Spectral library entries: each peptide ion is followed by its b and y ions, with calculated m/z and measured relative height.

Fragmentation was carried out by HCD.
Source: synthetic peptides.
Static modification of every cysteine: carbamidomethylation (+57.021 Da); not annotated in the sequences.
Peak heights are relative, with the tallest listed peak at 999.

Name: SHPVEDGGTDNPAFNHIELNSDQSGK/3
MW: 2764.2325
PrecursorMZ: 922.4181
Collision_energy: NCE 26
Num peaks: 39
204.134 32 y2+
225.098 915 b2+
291.166 41 y3+
322.151 26 b3+
419.225 47 y4+
421.219 50 b4+
550.262 22 b5+
555.228 20 b11++
603.755 24 b12++
614.302 49 y11++
621.284 37 y6+
639.273 20 b13++
665.289 27 b6+
671.323 28 y12++
735.327 56 y7+
744.857 20 y13++
828.902 40 y15++
838.358 50 b16++
885.924 119 y16++
894.900 46 b17++
959.422 32 b18++
977.453 133 y9+
995.406 28 b10+
1015.964 21 b19++
1022.472 28 y19++
1050.983 133 y20++
1090.537 67 y10+
1108.496 107 y21++
1109.449 77 b11+
1173.017 172 y22++
1174.015 91 b22++
1222.552 50 y23++
1227.596 30 y11+
1238.044 30 b23++
1271.078 999 y24++
1341.639 35 y12+
1488.708 27 y13+
1656.798 31 y15+
1770.841 25 y16+

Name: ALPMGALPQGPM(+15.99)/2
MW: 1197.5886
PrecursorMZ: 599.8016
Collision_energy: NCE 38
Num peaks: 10
166.053 294 y1+
185.128 218 b2+
263.106 999 y2+
282.181 88 b3+
320.127 911 y3+
448.186 70 y4+
470.243 368 b5+
541.280 149 b6+
545.239 677 y5+
658.323 122 y6+

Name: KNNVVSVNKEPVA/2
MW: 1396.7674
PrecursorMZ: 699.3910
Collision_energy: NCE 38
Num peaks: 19
189.123 233 y2+
243.145 447 b2+
286.176 999 y3+
357.188 107 b3+
415.219 38 y4+
456.257 210 b4+
543.314 88 y5+
555.325 249 b5+
556.807 86 b10++
605.333 64 b11++
642.357 143 b6+
657.357 320 y6+
741.425 150 b7+
756.425 85 y7+
843.457 55 y8+
855.468 126 b8+
942.525 39 y9+
983.563 86 b9+
1112.606 155 b10+